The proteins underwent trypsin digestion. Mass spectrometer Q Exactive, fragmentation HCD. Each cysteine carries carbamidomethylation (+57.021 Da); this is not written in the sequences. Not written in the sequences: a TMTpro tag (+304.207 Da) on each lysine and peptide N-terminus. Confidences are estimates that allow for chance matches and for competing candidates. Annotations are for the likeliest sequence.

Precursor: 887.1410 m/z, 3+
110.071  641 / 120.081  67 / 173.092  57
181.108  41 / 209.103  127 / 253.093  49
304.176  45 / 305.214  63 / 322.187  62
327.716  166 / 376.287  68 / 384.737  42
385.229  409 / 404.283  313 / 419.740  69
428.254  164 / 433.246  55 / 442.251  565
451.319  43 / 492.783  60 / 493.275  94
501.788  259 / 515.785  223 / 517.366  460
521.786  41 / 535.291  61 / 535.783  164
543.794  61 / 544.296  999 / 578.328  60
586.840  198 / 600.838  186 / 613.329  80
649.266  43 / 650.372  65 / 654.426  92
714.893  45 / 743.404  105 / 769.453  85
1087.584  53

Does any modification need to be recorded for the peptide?
Yes, the peptide is modified: oxidation on M13.

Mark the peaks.
y6: 613.329
b1: 404.283
b2: 517.366
b3: 654.426
b3²⁺: 327.716
b4: 769.453
b4²⁺: 385.229
b5²⁺: 442.251
b6²⁺: 515.785
b7: 1087.584
b7²⁺: 544.296
b8²⁺: 600.838
b9²⁺: 650.372
b10²⁺: 714.893
b11²⁺: 743.404
y2-H2O: 173.092
b5-H2O²⁺: 433.246
b7-H2O²⁺: 535.291
b7-NH3²⁺: 535.783
a1: 376.287
internal-HA-CO: 181.108
internal-HA: 209.103
internal-HD: 253.093
internal-HAI: 322.187
immonium H: 110.071
immonium F: 120.081
tag ion: 305.214

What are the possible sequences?
  VIHDNFGIVEGLM[Oxidation]TTVHAITAT - confident